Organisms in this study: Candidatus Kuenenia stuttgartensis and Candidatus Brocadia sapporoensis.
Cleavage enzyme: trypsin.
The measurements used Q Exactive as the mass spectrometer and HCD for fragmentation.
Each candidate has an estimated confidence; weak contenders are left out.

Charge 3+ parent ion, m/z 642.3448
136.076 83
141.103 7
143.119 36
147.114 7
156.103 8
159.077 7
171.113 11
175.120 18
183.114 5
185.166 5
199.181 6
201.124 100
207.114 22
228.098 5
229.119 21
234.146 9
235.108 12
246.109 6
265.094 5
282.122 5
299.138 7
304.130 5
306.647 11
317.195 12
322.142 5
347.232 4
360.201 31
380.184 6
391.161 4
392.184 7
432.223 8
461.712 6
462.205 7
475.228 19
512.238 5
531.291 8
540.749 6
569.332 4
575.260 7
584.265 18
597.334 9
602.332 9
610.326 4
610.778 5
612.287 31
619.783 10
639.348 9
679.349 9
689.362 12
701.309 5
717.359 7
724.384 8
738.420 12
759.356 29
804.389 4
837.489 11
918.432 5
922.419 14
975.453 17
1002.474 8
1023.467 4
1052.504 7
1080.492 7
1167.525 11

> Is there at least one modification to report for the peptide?
Yes, the peptide bears deamidation on N13.

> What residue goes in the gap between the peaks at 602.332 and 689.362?
The two peaks differ by 87.030; this matches serine (S), residue mass 87.032.

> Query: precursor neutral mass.
Applying (m/z − 1.00728) × 3 yields 1924.013 Da.

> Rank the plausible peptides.
1. KPGENIVVIGGGN(deam)SAVDAAR [0.98]

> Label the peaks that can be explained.
175.12 = y1, 317.20 = y3, 432.22 = y4, 531.29 = y5, 602.33 = y6, 610.33 = b13-NH3^2+, 639.35 = b6, 689.36 = y7, 738.42 = b7, 804.39 = y8, 837.49 = b8, 918.43 = y10, 975.45 = y11